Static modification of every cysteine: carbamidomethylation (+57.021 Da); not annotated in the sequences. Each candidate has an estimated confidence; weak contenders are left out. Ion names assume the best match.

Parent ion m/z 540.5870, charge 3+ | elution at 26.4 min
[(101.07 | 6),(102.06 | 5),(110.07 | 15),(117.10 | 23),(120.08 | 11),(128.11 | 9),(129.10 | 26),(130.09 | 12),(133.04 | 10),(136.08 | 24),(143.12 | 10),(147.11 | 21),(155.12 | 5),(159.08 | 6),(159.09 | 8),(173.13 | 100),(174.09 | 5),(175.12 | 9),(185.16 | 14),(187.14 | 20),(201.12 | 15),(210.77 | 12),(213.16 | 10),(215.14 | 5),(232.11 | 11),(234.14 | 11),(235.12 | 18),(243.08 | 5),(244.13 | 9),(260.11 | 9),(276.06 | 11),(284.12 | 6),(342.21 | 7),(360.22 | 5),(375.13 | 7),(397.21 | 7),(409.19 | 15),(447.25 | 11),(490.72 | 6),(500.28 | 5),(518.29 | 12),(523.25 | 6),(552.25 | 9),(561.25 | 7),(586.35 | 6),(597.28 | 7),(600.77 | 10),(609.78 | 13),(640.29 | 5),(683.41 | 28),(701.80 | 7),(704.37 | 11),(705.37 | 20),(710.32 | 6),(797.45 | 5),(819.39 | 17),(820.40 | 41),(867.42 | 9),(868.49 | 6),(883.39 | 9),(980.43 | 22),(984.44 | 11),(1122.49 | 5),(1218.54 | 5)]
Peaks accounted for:
mz,ion
147.11,y1 +K
234.14,y2 +S
397.21,y3 +Y
640.29,y5 +QD
883.39,y7 +GW
984.44,y8 +T
561.25,y9²⁺ +H
1218.54,y10 +P
609.78,y10²⁺
710.32,y12²⁺ +NS
201.12,b2 +SI
129.10,y1-H2O
130.09,y1-NH3
552.25,y9-H2O²⁺
600.77,y10-H2O²⁺
701.80,y12-NH3²⁺
173.13,a2
101.07,Imm-Q
110.07,Imm-H
136.08,Imm-Y
159.09,Imm-W
Shortlist: {"SINSPHTGWQDYSK": "99%"}
Calculated monoisotopic mass: 1618.7376 Da
Mass error: +1.0 ppm
Intensity explained: 41%
Cleavages seen: 9 of 13
Protein: Carboxypeptidase Q (LOC116289924, A0A6P8H8F7)
Location: 216-229
Order not fixed by the main ion series: S1-I2, N3-S4, G8-W9, Q10-D11

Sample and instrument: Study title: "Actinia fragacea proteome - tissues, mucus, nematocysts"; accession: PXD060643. Species sampled: Actinia fragacea. Conditions of this sample: extract: SDT buffer protein extract, trypsin digest. The digestion used trypsin. Peptides were fragmented with HCD and the spectra were recorded on Q Exactive HF.